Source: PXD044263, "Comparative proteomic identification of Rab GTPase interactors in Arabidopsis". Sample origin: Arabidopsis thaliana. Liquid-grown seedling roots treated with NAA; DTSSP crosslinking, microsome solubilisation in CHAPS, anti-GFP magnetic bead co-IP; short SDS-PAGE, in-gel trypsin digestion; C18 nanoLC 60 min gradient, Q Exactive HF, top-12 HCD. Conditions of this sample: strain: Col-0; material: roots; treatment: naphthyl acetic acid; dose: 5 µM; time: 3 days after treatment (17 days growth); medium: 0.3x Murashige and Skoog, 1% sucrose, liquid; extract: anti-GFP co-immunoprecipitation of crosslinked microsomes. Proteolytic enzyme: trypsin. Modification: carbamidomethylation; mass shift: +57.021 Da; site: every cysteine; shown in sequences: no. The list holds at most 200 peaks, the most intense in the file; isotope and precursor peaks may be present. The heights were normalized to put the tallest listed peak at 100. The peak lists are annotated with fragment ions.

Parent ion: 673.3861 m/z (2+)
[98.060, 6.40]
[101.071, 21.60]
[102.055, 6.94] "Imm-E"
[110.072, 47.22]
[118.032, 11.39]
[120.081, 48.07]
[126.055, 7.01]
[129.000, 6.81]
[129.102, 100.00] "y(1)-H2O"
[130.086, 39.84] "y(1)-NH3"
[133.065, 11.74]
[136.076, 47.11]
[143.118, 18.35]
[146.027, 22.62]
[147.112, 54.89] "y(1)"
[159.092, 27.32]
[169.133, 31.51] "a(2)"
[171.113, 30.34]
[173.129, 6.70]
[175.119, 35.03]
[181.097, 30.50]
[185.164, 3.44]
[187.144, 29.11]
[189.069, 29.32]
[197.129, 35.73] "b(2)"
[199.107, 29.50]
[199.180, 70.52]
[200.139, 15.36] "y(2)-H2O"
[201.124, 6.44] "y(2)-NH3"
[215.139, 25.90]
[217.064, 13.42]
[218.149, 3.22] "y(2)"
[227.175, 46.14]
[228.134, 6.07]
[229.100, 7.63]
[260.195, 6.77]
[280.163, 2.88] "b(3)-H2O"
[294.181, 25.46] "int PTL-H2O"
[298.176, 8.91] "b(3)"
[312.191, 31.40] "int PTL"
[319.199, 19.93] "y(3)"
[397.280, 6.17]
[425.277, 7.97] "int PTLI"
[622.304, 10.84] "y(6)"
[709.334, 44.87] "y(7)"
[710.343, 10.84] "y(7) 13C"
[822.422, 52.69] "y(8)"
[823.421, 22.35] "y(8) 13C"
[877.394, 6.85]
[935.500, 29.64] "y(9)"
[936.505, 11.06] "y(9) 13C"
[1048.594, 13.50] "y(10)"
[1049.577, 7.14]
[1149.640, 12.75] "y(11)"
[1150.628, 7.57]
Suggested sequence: VPTLILSSSETAK (90%)
Molecular formula: C59H104N14O21; Theoretical neutral mass: 1344.7500 Da; Precursor error: +5.6 ppm; Bond coverage: 9 of 12; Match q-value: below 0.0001; Source protein: Cytochrome P450 71B26 (CYP71B26, Q9LTL0); Observed mass: 1344.758 Da; Order not fixed by the main ion series: V1-P2, S8-E10